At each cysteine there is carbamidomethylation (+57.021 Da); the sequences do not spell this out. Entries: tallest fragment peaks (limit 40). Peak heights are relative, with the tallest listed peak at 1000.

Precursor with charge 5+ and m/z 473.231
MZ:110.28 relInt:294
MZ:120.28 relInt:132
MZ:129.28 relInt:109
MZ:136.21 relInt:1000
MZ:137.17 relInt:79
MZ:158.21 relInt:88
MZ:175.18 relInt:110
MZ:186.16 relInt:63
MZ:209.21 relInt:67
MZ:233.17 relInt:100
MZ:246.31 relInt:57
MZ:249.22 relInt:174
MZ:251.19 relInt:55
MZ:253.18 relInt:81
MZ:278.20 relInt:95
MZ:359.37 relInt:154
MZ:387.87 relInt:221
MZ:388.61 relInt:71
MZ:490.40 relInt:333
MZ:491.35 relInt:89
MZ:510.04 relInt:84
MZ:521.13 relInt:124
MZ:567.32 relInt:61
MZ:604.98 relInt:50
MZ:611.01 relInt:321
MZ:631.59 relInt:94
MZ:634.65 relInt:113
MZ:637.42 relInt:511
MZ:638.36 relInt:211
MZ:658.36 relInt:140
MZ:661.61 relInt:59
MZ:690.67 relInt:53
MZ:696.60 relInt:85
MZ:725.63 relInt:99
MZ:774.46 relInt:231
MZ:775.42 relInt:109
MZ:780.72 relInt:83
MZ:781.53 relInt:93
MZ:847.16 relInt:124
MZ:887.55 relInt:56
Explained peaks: y1 +R = 175.18; y2 +A = 246.31; y3 +I = 359.37; y4 +M = 490.40; y5 +F = 637.42; y6 +H = 774.46; y6²⁺ = 387.87; y7 +L = 887.55; y8²⁺ +M = 510.04; y9²⁺ +D = 567.32; y10²⁺ +K = 631.59; y12²⁺ +GM = 725.63; y14²⁺ +DQ = 847.16; y15³⁺ +H = 611.01; y16³⁺ +A = 634.65; y17³⁺ +A = 658.36; y1-NH3 = 158.21; a2 = 249.22; immonium H = 110.28; immonium F = 120.28; immonium Y = 136.21; y4 isotope = 491.35; y5 isotope = 638.36; y6 isotope = 775.42
Candidates:
1. LYNAAHDQGMKDMLHFMIAR (0.99)
Mods: none
Calculated mass: 2361.1180 Da
Matched intensity: 79%
Neutral mass: 2361.119 Da
Residues the ladder does not order: L1-N3, D7-Q8, G9-M10

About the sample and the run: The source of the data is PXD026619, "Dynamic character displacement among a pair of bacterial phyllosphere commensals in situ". Species in the dataset: Rhizobium sp. Leaf68 and Sphingomonas sp. Leaf257. Protease for the digest: trypsin. Spectra were acquired by HCD fragmentation; the instrument was Orbitrap Fusion. Fragment masses are of low resolution, good to about 0.5 m/z.